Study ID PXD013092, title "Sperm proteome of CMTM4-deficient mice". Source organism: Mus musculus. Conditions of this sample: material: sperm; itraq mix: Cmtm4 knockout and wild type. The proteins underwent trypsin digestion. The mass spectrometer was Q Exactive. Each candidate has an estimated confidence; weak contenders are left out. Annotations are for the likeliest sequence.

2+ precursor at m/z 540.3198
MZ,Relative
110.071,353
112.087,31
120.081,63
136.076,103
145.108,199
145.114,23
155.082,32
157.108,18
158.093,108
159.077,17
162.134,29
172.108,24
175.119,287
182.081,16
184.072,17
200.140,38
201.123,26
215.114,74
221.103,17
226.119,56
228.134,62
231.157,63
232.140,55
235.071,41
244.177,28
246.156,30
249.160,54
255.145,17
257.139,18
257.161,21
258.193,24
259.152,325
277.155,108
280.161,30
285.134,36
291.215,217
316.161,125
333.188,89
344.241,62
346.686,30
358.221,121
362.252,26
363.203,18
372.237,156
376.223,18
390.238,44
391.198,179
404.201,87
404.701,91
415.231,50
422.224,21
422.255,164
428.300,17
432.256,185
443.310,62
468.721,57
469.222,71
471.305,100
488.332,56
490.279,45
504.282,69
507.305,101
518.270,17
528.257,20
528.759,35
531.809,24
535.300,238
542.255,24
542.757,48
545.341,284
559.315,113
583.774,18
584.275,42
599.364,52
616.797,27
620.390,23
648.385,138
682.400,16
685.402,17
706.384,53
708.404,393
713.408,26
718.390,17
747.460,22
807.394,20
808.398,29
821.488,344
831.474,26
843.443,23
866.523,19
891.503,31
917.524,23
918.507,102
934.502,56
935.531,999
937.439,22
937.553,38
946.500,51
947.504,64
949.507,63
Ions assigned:
175.119: y1
232.140: y2
333.188: y3
432.256: y4
545.341: y5
708.404: y6
821.488: y7
259.152: b1
372.237: b2
535.300: b3
648.385: b4
157.108: y1-H2O
158.093: y1-NH3
215.114: y2-NH3
316.161: y3-NH3
415.231: y4-NH3
518.270: b3-NH3
831.474: b6-NH3
231.157: a1
344.241: a2
507.305: a3
620.390: a4
531.809: p-NH3(2+)
376.223: int. YIV
390.238: int. LYI
112.087: imm(R-NH3)
136.076: imm(Y)
145.108: tag ion
Top hit: [+144.1021]-NLYIVTGR (very strong, 99%)
Bonds covered: 7 of 7
Protein: Calicin (Ccin, Q8CDE2)
Position in protein: 425-432
Precursor neutral mass: 1078.625 Da
Residues whose order the peaks leave open: none